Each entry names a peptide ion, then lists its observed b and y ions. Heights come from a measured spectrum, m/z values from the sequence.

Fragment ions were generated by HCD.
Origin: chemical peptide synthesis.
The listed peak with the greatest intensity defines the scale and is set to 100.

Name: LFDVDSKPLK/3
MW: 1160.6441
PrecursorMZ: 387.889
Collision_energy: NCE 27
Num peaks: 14
147.113 62 y1
260.197 12 y2
261.160 12 b2
286.692 32 y5²⁺
344.205 13 y6²⁺
357.250 72 y3
376.187 12 b3
393.740 29 y7²⁺
451.253 57 y8²⁺
524.787 80 y9²⁺
572.377 43 y5
687.404 100 y6
786.472 55 y7
901.499 28 y8

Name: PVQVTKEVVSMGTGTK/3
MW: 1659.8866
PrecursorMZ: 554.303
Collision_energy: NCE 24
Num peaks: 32
147.113 3 y1
197.128 28 b2
305.182 1 y3
325.187 15 b3
341.165 4 y7²⁺
390.700 5 y8²⁺
391.724 13 b7²⁺
406.230 1 y4
424.255 7 b4
440.234 1 y9²⁺
441.258 26 b8²⁺
463.251 18 y5
490.792 14 b9²⁺
525.303 11 b5
534.308 5 b10²⁺
568.803 4 y11²⁺
594.292 14 y6
599.829 3 b11²⁺
619.326 12 y12²⁺
653.398 3 b6
668.861 24 y13²⁺
681.324 65 y7
732.890 100 y14²⁺
757.898 1 b15²⁺
780.392 30 y8
782.424 34 y15²⁺
782.441 34 b7
879.460 10 y9
881.509 11 b8
980.578 4 b9
1008.503 5 y10
1237.646 1 y12

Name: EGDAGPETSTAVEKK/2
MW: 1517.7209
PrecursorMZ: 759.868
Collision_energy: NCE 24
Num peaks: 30
147.113 12 y1
187.071 2 b2
275.208 25 y2
302.098 22 b3
373.135 18 b4
404.250 21 y3
430.157 27 b5
503.319 14 y4
545.293 27 y10²⁺
573.804 47 y11²⁺
574.356 6 y5
609.322 100 y12²⁺
656.252 9 b7
666.836 25 y13²⁺
675.404 8 y6
686.815 2 b14²⁺
695.346 21 y14²⁺
757.300 4 b8
762.436 23 y7
844.332 2 b9
863.483 28 y8
945.380 2 b10
992.526 6 y9
1016.417 5 b11
1089.579 68 y10
1115.485 7 b12
1146.600 53 y11
1217.637 8 y12
1244.528 13 b13
1372.623 4 b14

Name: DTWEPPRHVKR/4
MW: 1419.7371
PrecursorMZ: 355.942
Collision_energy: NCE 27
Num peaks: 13
175.119 16 y1
201.645 2 y3²⁺
217.082 6 b2
297.187 17 y7³⁺
303.214 4 y2
348.225 3 y5²⁺
396.751 15 y6²⁺
402.228 2 y9³⁺
402.282 2 y3
445.278 100 y7²⁺
509.799 23 y8²⁺
539.341 2 y4
602.839 3 y9²⁺

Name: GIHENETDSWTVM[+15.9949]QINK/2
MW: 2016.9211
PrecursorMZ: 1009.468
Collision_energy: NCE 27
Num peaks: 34
147.113 3 y1
261.156 32 y2
308.172 42 b3
374.240 12 y3
437.214 32 b4
502.298 12 y4
551.257 15 b5
635.770 3 b11²⁺
649.334 32 y5
680.300 26 b6
748.402 13 y6
758.822 3 b13²⁺
781.348 9 b7
822.852 3 b14²⁺
849.450 22 y7
879.394 5 b15²⁺
896.374 27 b8
924.415 100 y15²⁺
936.415 3 b16²⁺
980.957 2 y16²⁺
983.406 13 b9
1035.529 11 y8
1122.561 22 y9
1169.486 17 b10
1237.588 13 y10
1270.533 10 b11
1338.636 21 y11
1369.602 23 b12
1467.678 12 y12
1516.637 9 b13
1581.721 25 y13
1644.696 6 b14
1710.764 16 y14
1757.780 10 b15

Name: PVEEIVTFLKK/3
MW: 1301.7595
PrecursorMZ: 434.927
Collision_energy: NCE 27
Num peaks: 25
147.113 7 y1
194.650 1 y3²⁺
197.128 11 b2
268.184 6 y4²⁺
275.208 15 y2
318.708 22 y5²⁺
326.171 16 b3
368.242 8 y6²⁺
388.292 20 y3
424.784 2 y7²⁺
455.214 80 b4
489.305 2 y8²⁺
535.360 37 y4
553.826 9 y9²⁺
568.298 75 b5
578.834 1 b10²⁺
603.361 9 y10²⁺
636.408 100 y5
667.366 12 b6
735.476 17 y6
768.414 3 b7
848.560 4 y7
915.482 1 b8
977.603 3 y8
1106.646 1 y9

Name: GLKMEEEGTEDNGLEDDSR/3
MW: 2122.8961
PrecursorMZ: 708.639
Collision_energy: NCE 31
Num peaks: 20
171.113 6 b2
175.119 7 y1
262.151 63 y2
299.208 5 b3
311.127 1 y5²⁺
367.669 6 y6²⁺
377.178 24 y3
430.248 10 b4
492.205 45 y4
559.291 15 b5
621.247 100 y5
688.333 15 b6
734.332 34 y6
791.353 49 y7
817.376 15 b7
874.398 13 b8
975.445 11 b9
1020.423 2 y9
1104.488 5 b10
1219.515 5 b11

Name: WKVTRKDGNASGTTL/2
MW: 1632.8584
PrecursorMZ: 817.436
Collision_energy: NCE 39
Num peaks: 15
132.102 18 y1
233.150 100 y2
315.182 40 b2
414.250 55 b3
578.815 15 b10²⁺
622.331 16 b11²⁺
671.399 14 b5
799.494 15 b6
914.521 51 b7
971.542 13 b8
1085.585 29 b9
1156.622 17 b10
1220.623 25 y12
1300.676 27 b12
1319.691 61 y13

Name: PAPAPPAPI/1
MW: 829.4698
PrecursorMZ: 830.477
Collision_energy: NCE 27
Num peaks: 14
169.097 3 b2
229.155 2 y2
266.150 9 b3
300.192 1 y3
337.187 7 b4
397.245 2 y4
434.240 15 b5
494.297 100 y5
531.293 1 b6
565.334 1 y6
602.330 17 b7
662.387 19 y7
699.382 1 b8
733.424 3 y8

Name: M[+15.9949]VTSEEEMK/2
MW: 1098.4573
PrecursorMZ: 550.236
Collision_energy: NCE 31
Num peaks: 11
147.113 19 y1
247.111 22 b2
278.153 15 y2
348.159 5 b3
407.196 5 y3
427.184 4 y7²⁺
536.238 5 y4
665.281 6 y5
752.313 25 y6
853.361 100 y7
952.429 7 y8

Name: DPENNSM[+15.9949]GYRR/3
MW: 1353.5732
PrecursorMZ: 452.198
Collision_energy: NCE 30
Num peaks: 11
175.119 9 y1
213.087 20 b2
276.156 5 y4²⁺
342.130 7 b3
349.674 5 y5²⁺
393.190 20 y6²⁺
450.211 19 y7²⁺
456.173 1 b4
507.233 79 y8²⁺
571.754 100 y9²⁺
620.280 12 y10²⁺

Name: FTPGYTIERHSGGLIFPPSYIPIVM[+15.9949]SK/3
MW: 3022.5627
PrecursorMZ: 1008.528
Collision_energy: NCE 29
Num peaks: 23
147.113 6 y1
234.145 4 y2
249.123 9 b2
381.180 7 y3
480.249 6 y4
575.812 5 y10²⁺
624.339 100 y11²⁺
690.385 38 y6
697.873 4 y12²⁺
702.339 11 b13²⁺
758.881 32 b14²⁺
815.423 40 b15²⁺
888.957 20 b16²⁺
937.483 7 b17²⁺
1053.565 11 y9
1150.618 29 y10
1167.599 6 b21²⁺
1247.670 54 y11
1388.231 8 y25²⁺
1394.739 11 y12
1395.720 6 b25²⁺
1629.838 7 b15
1776.907 15 b16

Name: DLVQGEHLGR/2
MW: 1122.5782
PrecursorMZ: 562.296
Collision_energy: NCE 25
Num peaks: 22
175.119 4 y1
229.118 100 b2
232.140 22 y2
306.167 1 y5²⁺
328.187 35 b3
334.677 2 y6²⁺
345.224 10 y3
390.188 23 b7²⁺
398.707 37 y7²⁺
448.241 98 y8²⁺
456.245 5 b4
482.283 18 y4
504.783 20 y9²⁺
513.267 2 b5
611.326 6 y5
642.309 2 b6
668.347 52 y6
779.368 9 b7
796.406 49 y7
892.452 5 b8
895.474 14 y8
949.474 1 b9

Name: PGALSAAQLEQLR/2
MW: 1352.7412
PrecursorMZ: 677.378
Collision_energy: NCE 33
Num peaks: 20
155.081 33 b2
175.119 19 y1
226.119 100 b3
288.203 5 y2
339.203 29 b4
416.262 8 y3
426.235 9 b5
497.272 8 b6
545.304 12 y4
568.309 7 b7
658.388 19 y5
696.367 4 b8
786.447 27 y6
809.452 6 b9
857.484 54 y7
928.521 48 y8
1015.553 89 y9
1128.637 21 y10
1199.674 11 y11
1256.696 21 y12